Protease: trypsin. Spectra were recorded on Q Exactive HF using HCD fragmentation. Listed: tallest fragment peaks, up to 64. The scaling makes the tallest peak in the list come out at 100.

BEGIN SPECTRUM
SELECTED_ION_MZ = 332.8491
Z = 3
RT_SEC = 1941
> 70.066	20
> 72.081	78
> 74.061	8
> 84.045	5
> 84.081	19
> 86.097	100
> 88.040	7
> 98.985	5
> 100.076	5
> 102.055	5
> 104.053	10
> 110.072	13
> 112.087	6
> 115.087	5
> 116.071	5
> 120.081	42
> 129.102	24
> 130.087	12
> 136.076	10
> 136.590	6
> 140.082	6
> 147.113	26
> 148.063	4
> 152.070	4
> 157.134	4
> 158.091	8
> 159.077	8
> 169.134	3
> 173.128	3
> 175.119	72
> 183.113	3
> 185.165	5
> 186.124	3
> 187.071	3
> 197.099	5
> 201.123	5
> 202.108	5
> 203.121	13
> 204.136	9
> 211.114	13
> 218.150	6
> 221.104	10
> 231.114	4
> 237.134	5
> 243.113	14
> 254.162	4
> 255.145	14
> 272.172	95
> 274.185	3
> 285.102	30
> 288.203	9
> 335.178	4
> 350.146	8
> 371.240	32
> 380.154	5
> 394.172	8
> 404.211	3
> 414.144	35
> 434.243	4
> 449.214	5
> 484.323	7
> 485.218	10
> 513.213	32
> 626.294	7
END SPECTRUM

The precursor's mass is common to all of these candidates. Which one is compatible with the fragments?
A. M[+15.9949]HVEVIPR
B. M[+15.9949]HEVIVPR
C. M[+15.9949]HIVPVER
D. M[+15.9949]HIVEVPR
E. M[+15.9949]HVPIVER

B fits best. Matching the b and y ions to the spectrum gives 6 for A, 10 for B, 2 for C, 7 for D and 2 for E.

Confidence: near certain
Fragment annotation: 70.066 imm. P, 72.081 imm. V, 84.045 imm. E-H2O, 86.097 imm. L/I, 102.055 imm. E, 104.053 imm. M, 110.072 imm. H, 112.087 imm. R-NH3, 136.590 y2++, 158.091 y1-NH3, 175.119 y1, 186.124 y3++, 221.104 b2-CH4SO, 254.162 y2-H2O, 255.145 y2-NH3, 272.172 y2, 285.102 b2, 350.146 b3-CH4SO, 371.240 y3, 414.144 b3, 449.214 b4-CH4SO, 484.323 y4, 485.218 a4, 513.213 b4, 626.294 b5